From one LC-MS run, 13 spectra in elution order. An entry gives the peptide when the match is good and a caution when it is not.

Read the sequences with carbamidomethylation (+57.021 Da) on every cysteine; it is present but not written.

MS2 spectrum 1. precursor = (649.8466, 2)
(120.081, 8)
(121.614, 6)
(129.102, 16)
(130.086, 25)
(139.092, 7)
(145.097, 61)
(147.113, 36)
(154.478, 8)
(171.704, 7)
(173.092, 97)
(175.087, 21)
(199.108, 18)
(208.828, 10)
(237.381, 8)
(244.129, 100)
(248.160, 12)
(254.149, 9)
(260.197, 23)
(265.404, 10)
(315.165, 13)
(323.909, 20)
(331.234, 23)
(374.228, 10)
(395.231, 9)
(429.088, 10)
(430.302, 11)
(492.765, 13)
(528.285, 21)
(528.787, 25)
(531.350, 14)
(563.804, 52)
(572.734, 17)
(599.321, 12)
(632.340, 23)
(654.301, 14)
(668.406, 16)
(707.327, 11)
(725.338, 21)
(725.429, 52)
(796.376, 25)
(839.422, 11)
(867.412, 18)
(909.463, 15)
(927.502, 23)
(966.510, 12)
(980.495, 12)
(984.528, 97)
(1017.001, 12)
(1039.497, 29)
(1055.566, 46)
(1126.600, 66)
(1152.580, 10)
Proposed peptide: TAAAGW[Oxidation]GHTVALK 0.90
PTMs: oxidation on W6
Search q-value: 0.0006
Peak annotations:
y1	147.113
y2	260.197
y3	331.234
y4	430.302
y5	531.350
y6	668.406
y7	725.429
y8	927.502
y9	984.528
y9(2+)	492.765
y10	1055.566
y10(2+)	528.285
y11	1126.600
y11(2+)	563.804
y12(2+)	599.321
b2	173.092
b3	244.129
b4	315.165
b11	1039.497
b12	1152.580
y1-18	129.102
y1-17	130.086
y9-18	966.510
a2	145.097
y10(2+) M+1	528.787

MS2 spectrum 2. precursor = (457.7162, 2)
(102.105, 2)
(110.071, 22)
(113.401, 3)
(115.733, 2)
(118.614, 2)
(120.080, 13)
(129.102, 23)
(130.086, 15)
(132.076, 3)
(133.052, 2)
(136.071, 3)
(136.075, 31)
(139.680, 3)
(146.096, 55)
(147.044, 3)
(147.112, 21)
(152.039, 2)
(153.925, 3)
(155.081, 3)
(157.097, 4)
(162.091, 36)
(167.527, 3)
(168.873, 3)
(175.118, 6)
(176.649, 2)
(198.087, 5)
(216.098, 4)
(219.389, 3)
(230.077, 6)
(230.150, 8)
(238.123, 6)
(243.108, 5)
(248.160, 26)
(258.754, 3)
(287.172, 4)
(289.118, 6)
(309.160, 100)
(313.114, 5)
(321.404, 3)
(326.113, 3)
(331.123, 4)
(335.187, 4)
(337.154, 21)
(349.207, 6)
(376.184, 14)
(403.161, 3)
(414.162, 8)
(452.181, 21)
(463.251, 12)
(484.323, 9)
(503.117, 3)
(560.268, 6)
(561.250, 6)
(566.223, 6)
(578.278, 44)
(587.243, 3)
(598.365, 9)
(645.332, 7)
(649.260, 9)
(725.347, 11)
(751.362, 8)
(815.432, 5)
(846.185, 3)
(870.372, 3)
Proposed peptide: [Delta:H(2)C(2)]-YFDNTTK 0.75
Peak annotations:
y1	147.112
y2	248.160
y3	349.207
y4	463.251
y5	578.278
y6	725.347
b2	337.154
b3	452.181
b4	566.223
y1-18	129.102
y1-17	130.086
y2-18	230.150
y5-18	560.268
y5-17	561.250
b5-18	649.260
a1	162.091
a2	309.160
int(NT-18)	198.087
int(NT)	216.098
int(DN)	230.077
int(DNT-18)	313.114
int(DNT)	331.123
immonium F	120.080
immonium Y	136.075

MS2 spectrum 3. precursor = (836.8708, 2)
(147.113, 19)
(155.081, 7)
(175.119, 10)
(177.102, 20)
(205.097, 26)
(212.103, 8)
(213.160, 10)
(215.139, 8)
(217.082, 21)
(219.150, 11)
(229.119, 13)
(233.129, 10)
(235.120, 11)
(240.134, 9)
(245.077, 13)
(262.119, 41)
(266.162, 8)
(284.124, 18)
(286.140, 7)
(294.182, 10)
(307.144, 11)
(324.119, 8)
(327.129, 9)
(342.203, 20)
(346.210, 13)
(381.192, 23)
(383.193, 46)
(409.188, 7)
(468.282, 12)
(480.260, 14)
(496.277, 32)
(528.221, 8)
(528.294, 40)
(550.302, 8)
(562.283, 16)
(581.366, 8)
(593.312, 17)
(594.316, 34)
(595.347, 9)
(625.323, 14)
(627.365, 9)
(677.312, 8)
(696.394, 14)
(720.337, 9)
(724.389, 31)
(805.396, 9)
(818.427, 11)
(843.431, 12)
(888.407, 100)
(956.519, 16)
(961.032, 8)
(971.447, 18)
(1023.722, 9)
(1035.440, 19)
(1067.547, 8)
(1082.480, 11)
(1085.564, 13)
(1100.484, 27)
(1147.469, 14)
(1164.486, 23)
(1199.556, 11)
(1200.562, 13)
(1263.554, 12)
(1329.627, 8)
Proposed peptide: GFGFVEM[Oxidation]PNDSEAQK isolated at M+1 0.99
PTMs: oxidation on M7
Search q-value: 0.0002
Peak annotations:
y1	147.113
y3	346.210
y5	562.283
y6	677.312
y8	888.407
y9	1035.440
y10	1164.486
y11	1263.554
b2	205.097
b3	262.119
b4	409.188
y9-64	971.447
y10-64	1100.484
y10-17	1147.469
y11-64	1199.556
b7-64	720.337
a2	177.102
a4	381.192
int(PND)	327.129
y11-64 M+1	1200.562

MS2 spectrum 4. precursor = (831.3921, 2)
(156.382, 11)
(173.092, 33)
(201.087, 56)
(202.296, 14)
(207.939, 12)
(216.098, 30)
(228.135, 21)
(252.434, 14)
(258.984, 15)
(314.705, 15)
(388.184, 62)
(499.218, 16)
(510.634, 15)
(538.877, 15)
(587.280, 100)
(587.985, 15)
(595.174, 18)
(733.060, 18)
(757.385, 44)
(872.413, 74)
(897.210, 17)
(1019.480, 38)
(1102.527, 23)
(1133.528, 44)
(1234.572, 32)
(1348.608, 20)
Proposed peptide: EAINTNFDGIAQSN[Ammonia-loss]GK 0.70
Peak annotations:
y4	388.184
y6	587.280
y8	757.385
y9	872.413
y10	1019.480
y11	1133.528
y12	1234.572
y13	1348.608
b2	201.087
y5-17	499.218
a2	173.092
int(NT)	216.098
int(IN)	228.135

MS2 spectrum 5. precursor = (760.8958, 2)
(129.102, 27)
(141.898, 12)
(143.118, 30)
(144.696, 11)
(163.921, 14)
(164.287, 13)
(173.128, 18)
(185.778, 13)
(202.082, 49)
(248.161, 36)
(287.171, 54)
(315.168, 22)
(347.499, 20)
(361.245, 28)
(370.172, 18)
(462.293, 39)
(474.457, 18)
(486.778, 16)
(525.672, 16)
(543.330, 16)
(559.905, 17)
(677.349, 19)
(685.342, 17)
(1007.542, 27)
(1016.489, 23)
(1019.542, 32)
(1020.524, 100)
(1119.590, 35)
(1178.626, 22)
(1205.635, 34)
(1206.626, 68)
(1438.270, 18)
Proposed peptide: SGGISVSN[Deamidated]ENITLTK 0.60; else SGGISVSNEN[Deamidated]ITLTK 0.35
Peak annotations for the leading candidate:
y2	248.161
y3	361.245
y4	462.293
y9	1020.524
y10	1119.590
y11	1206.626
b3	202.082
b4	315.168
y1-18	129.102
a4	287.171

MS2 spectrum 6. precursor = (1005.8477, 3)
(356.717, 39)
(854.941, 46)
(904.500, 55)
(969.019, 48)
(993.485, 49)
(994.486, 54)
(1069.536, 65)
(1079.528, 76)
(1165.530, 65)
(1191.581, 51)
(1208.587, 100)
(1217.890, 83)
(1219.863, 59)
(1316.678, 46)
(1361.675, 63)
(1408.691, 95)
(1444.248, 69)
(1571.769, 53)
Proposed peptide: KGSVTIVN[Deamidated]TETANKYTVESDENGVALFK 0.45; else KGSVTIVNTETANKYTVESDENGVALFK isolated at M+1 0.25; else KGSVTIVNTETAN[Deamidated]KYTVESDENGVALFK 0.15
Peak annotations for the leading candidate:
y10	1079.528
y11	1208.587
y13	1408.691
y14	1571.769
y18(2+)	993.485
b13	1316.678
b16(2+)	854.941
b22(2+)	1191.581
b26(2+)	1361.675

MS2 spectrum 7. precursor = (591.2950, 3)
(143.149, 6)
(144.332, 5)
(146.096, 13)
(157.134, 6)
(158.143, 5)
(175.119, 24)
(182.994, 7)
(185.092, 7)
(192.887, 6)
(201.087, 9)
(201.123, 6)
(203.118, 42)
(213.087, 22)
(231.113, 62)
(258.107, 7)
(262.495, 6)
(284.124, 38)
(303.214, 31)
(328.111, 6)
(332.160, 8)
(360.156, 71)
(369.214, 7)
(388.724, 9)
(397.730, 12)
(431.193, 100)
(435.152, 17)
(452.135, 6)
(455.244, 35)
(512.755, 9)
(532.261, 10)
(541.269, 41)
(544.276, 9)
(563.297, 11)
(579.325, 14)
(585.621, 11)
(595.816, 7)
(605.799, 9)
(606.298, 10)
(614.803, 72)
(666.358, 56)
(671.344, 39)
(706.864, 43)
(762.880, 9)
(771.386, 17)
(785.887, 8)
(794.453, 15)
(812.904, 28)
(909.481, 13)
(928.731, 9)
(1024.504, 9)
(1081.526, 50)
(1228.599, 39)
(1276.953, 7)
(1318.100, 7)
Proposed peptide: [Delta:H(2)C(2)]-FGEAIFGDDKSFEKR 0.70
Peak annotations:
y1	175.119
y2	303.214
y4	579.325
y5	666.358
y6	794.453
y6(2+)	397.730
y7	909.481
y7(2+)	455.244
y8	1024.504
y8(2+)	512.755
y9	1081.526
y9(2+)	541.269
y10	1228.599
y10(2+)	614.803
y11(2+)	671.344
y12(2+)	706.864
y13(2+)	771.386
b2	231.113
b3	360.156
b4	431.193
b5	544.276
y6-18(2+)	388.724
y9-18(2+)	532.261
y10-18(2+)	605.799
a1	146.096
a2	203.118
a3	332.160
precursor-17(3+)	585.621
int(EA)	201.087
int(GEA)	258.107
int(FGDD)	435.152
y10-18(2+) M+1	606.298

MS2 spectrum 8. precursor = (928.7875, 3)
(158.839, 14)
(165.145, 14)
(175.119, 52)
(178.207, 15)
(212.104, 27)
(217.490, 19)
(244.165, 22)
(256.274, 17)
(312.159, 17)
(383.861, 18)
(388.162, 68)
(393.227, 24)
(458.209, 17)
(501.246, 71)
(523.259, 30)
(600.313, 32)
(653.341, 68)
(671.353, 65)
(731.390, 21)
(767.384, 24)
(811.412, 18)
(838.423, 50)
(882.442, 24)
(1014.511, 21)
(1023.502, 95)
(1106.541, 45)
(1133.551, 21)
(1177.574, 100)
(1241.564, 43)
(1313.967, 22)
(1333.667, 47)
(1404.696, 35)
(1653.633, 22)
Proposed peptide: SYHLVAPNYGNVAGVAM[Oxidation]GQANPYFAR isolated at M+1 0.98
PTMs: oxidation on M17
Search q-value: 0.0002
Peak annotations:
y1	175.119
y3	393.227
y5	653.341
y6	767.384
y7	838.423
y9	1023.502
y11	1241.564
b3	388.162
b4	501.246
b5	600.313
b6	671.353
b8	882.442
b9(2+)	523.259
y10-64	1106.541
y11-64	1177.574
y13-64	1333.667
y14-64	1404.696
int(PN)	212.104

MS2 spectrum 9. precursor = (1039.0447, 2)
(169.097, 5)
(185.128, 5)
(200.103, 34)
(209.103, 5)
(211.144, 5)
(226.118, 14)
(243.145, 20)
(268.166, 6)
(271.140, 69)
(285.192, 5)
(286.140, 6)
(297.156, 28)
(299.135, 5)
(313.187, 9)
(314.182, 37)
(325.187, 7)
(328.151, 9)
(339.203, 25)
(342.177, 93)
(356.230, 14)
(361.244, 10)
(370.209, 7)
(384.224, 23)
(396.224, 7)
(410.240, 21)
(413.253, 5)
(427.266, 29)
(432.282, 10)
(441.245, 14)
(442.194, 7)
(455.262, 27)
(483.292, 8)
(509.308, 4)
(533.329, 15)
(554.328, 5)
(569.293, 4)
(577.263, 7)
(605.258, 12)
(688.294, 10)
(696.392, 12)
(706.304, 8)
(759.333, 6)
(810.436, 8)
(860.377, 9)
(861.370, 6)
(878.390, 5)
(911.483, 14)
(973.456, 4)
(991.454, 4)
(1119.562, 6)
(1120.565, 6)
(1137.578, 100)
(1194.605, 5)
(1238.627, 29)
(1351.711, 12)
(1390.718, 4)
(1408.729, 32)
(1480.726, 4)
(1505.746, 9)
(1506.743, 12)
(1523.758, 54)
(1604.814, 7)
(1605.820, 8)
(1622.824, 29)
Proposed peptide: AAGAAIVN[Deamidated]GLTPETNYTATLK 0.99
PTMs: deamidation on N8
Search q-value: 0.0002
Peak annotations:
y3	361.244
y4	432.282
y5	533.329
y6	696.392
y7	810.436
y8	911.483
y10	1137.578
y10(2+)	569.293
y11	1238.627
y12	1351.711
y13	1408.729
y14	1523.758
y15	1622.824
b3	200.103
b4	271.140
b5	342.177
b6	455.262
b7	554.328
y10-18	1119.562
y13-18	1390.718
y14-18	1505.746
y14-17	1506.743
y15-18	1604.814
a4	243.145
a5	314.182
a6	427.266
int(AI)	185.128
int(N[Deamidated]GL)	286.140
int(GAAI)	313.187
int(TPE)	328.151
int(PETN)	442.194
int(PETNY)	605.258
int(PETNYT)	706.304
y10-18 M+1	1120.565
y15-18 M+1	1605.820

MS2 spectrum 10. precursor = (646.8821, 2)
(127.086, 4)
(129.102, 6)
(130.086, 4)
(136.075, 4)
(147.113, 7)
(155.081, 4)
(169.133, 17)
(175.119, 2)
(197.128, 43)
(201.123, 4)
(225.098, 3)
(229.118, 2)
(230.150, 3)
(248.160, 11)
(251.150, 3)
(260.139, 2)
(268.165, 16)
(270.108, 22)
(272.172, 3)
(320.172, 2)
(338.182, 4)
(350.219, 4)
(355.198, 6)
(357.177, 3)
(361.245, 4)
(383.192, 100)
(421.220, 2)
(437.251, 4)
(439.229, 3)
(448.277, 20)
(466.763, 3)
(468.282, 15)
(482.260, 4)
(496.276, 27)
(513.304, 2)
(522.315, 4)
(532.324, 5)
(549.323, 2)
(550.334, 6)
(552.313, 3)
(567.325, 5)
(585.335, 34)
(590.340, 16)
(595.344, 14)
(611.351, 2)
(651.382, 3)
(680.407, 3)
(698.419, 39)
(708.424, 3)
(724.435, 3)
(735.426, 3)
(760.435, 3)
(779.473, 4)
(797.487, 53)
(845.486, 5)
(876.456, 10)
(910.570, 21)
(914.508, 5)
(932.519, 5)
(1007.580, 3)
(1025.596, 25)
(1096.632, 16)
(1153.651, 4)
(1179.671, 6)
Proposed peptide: [Delta:H(2)C(2)]-LGADIVIHSLTK 0.55
Peak annotations:
y1	147.113
y2	248.160
y3	361.245
y4	448.277
y5	585.335
y6	698.419
y7	797.487
y8	910.570
y9	1025.596
y9(2+)	513.304
y10	1096.632
y11	1153.651
b2	197.128
b3	268.165
b4	383.192
b5	496.276
b6	595.344
b7	708.424
b8	845.486
b9	932.519
b9(2+)	466.763
y1-18	129.102
y1-17	130.086
y2-18	230.150
y5-18	567.325
y6-18	680.407
y7-18	779.473
y9-18	1007.580
b9-18	914.508
a2	169.133
a4	355.198
a5	468.282
int(SL)	201.123
int(HS)	225.098
int(DI)	229.118
int(IH)	251.150
int(IHS-18)	320.172
int(IHS)	338.182
int(VIH)	350.219
int(GADI)	357.177
int(VIHS)	437.251
int(HSLT)	439.229

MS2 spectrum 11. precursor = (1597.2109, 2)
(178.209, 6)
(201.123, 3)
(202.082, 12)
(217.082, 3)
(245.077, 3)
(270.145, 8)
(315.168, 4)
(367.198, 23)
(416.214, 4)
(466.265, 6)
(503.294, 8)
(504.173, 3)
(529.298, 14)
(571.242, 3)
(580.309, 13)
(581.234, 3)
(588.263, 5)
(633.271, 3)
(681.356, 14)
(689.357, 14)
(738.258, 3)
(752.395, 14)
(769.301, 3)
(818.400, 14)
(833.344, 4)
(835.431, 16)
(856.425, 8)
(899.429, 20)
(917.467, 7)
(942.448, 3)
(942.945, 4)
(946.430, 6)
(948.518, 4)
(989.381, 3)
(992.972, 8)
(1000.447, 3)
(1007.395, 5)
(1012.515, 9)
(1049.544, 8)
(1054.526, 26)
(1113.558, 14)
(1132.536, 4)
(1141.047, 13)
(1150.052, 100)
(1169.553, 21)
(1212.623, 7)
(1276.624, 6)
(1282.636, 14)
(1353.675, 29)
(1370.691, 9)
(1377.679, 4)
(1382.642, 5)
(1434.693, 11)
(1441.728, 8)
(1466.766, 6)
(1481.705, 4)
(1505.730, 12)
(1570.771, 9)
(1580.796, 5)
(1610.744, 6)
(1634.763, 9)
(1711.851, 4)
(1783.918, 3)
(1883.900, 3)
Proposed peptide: STVTDEN[Deamidated]GGYSFSNVEAGTYTIM[Oxidation]ATNVGYK 0.80; else STVTDENGGYSFSN[Deamidated]VEAGTYTIM[Oxidation]ATNVGYK 0.05
Peak annotations for the leading candidate:
y3	367.198
y4	466.265
y5	580.309
y6	681.356
y7	752.395
y8	899.429
y9	1012.515
y10	1113.558
y11	1276.624
y12	1377.679
y13	1434.693
y14	1505.730
y15	1634.763
b6	633.271
y8-64	835.431
y9-64	948.518
y11-64	1212.623
y13-64	1370.691
y14-64	1441.728
y15-64	1570.771
b3-18	270.145
b10-18	1007.395
int(TNV)	315.168

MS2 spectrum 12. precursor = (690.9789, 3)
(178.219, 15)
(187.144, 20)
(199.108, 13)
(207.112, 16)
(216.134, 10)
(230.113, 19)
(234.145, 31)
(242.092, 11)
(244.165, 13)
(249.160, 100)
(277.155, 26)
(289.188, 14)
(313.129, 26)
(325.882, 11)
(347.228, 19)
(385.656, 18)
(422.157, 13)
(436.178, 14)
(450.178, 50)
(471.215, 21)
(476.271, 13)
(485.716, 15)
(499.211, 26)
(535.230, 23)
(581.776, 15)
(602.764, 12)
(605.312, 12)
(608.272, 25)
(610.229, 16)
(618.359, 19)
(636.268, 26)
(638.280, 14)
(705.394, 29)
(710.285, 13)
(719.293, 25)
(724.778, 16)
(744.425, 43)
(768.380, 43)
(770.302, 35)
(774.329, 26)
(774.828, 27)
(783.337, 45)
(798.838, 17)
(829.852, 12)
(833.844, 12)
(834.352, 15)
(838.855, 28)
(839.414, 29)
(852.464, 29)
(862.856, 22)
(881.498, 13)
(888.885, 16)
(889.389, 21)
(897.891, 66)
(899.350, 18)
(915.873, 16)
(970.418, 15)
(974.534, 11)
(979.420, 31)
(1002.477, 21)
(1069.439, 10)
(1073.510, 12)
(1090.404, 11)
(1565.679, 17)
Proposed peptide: LYTQPEEVAYAYEELSK with a calcium ion in place of two protons (+37.947 Da) (unlocalised) 0.90
Peak annotations:
y2	234.145
y3	347.228
y4	476.271
y5	605.312
y6	768.380
y7	839.414
y8	1002.477
y9	1073.510
y13	1565.679
y13(2+)	783.337
y15(2+)	897.891
y16(2+)	979.420
b2	277.155
b6	770.302
b7	899.350
y2-18	216.134
y13-18(2+)	774.329
y13-17(2+)	774.828
y14-17(2+)	838.855
y15-18(2+)	888.885
y16-18(2+)	970.418
a2	249.160
int(TQ)	230.113
int(YEE)	422.157
y15-18(2+) M+1	889.389

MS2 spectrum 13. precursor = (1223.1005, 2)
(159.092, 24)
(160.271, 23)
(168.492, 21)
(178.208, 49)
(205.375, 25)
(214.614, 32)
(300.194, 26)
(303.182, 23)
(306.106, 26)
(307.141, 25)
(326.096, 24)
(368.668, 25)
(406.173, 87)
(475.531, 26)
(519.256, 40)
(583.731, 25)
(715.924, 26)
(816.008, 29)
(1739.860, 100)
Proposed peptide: NYQLWPTNFIAYDILNDTSR isolated at M+1 0.60
Peak annotations:
b3	406.173
b4	519.256
b14	1739.860
immonium W	159.092

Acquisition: This one is from Flavobacterium johnsoniae UW101. The study characterises the O-glycoproteome of the gliding Bacteroidota bacterium Flavobacterium johnsoniae, identifying glycosylation sites and the major glycan structure. Cells were fractionated into membrane (cell envelope), soluble and culture fluid fractions. Each fraction was separated by SDS-PAGE into 12 bands and analysed. Conditions of this sample: strain: UW101; extract: SDS-PAGE gel bands, trypsin digest. Digestion: trypsin. For these measurements the instrument was Orbitrap Fusion Lumos.